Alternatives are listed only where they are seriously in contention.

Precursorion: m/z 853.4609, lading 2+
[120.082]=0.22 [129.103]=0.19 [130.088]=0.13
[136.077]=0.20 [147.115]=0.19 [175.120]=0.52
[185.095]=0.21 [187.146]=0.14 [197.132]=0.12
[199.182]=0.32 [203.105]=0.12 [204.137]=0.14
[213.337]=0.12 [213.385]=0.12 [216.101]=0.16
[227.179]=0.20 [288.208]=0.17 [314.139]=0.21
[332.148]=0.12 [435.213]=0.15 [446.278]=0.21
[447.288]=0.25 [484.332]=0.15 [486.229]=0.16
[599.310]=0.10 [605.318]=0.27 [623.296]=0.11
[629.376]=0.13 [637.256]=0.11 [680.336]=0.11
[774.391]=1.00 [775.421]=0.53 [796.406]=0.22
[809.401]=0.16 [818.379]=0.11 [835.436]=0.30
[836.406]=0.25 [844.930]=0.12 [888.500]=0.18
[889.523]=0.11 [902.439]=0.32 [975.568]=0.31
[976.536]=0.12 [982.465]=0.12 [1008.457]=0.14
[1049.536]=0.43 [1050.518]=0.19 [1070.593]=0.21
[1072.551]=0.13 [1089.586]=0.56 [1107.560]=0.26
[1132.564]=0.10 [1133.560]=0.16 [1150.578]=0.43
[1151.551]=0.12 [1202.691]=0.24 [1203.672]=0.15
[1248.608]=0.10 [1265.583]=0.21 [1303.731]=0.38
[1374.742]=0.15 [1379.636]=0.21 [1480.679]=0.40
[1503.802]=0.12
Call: TTEATLNSLGISEELK (0.99)
Modifications: none | Elemental formula: C72H124N18O29 | Theoretical neutral mass: 1704.8782 Da | Precursor mass error: +17.0 ppm | Bonds covered: 9 of 15 | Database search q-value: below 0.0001 | From protein: Tyrosine-protein kinase receptor UFO (AXL, P30530) | Measured neutral mass: 1704.907 Da | Order taken from the database: N7-S8, G10-I11, S12-L15
Fragment annotation: 147.115 (y_1), 605.318 (y_5), 775.421 (y_7), 888.500 (y_8), 1089.586 (y_10), 1202.691 (y_11), 1303.731 (y_12), 1374.742 (y_13), 1503.802 (y_14), 203.105 (b_2), 332.148 (b_3), 818.379 (b_8), 129.103 (y_1-H2O), 130.088 (y_1-NH3), 1072.551 (y_10-NH3), 185.095 (b_2-H2O), 314.139 (b_3-H2O), 486.229 (b_5-H2O), 599.310 (b_6-H2O), 844.930 (prec-NH3^2)

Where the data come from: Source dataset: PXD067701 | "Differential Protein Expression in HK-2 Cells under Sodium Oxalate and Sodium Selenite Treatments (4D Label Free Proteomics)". Sample organism: Homo sapiens. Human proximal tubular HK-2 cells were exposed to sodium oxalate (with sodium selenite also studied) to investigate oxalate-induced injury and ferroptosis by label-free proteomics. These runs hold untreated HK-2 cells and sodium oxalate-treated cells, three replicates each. The protease used was trypsin. Fragment spectra were generated by HCD and measured on Q Exactive.